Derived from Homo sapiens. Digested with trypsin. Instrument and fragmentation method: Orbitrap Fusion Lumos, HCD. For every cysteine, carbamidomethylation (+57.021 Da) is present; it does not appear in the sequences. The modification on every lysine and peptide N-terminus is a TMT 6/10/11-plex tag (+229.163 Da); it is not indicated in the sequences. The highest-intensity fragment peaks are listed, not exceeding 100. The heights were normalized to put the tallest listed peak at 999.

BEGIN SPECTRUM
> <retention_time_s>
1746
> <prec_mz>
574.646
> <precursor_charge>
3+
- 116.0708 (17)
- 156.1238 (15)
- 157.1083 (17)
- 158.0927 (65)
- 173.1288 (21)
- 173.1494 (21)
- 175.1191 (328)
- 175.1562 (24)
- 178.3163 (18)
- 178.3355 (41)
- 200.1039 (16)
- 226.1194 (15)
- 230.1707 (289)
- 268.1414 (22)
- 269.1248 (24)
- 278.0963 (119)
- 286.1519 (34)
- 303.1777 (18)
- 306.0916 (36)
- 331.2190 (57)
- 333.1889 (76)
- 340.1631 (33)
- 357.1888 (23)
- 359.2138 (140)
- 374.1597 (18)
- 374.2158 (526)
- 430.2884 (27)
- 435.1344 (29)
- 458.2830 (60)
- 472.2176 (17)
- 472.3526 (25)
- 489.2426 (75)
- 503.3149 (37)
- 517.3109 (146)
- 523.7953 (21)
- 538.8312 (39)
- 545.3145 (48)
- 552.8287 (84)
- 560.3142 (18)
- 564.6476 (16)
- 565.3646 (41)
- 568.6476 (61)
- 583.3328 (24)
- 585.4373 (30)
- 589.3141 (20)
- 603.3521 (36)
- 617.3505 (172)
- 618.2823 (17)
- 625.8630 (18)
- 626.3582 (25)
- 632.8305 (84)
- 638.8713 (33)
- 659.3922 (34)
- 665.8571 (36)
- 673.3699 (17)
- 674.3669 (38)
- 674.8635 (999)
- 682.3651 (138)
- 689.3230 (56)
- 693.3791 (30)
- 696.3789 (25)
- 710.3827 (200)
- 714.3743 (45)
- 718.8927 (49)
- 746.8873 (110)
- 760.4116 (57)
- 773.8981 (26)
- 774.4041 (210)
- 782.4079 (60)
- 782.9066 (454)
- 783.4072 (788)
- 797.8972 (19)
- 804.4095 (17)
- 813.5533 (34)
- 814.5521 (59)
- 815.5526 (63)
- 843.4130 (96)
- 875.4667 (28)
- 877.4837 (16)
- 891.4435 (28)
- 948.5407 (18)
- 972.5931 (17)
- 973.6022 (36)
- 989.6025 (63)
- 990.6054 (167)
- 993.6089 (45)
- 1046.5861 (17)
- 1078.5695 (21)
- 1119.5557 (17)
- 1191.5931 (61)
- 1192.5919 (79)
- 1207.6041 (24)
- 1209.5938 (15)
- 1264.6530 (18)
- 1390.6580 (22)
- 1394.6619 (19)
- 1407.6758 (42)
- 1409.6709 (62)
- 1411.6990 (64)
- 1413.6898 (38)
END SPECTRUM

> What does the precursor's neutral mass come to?
Evaluating 3 × (m/z − 1.00728) gives 1720.916 Da.

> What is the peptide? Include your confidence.
* EVSMKAEDAQR	confident

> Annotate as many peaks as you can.
y1 175.1191
y2 303.1777
y3 374.2158
y4 489.2426
y5 618.2823
y6 689.3230
y7 1046.5861
y7++ 523.7953
y8++ 589.3141
y9 1264.6530
y9++ 632.8305
y10++ 682.3651
b1 359.2138
b2 458.2830
b3 545.3145
b5++ 517.3109
b6++ 552.8287
b7++ 617.3505
b8++ 674.8635
b9++ 710.3827
y1-H2O 157.1083
y1-NH3 158.0927
y2-NH3 286.1519
y3-NH3 357.1888
y4-NH3 472.2176
b8-H2O++ 665.8571
a1 331.2190
a2 430.2884
prec-H2O+++ 568.6476
int. AQ 200.1039
int. KAED 673.3699
intact tag 230.1707

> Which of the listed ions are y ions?
y1, y2, y3, y4, y5, y6, y7, y8, y9 and y10.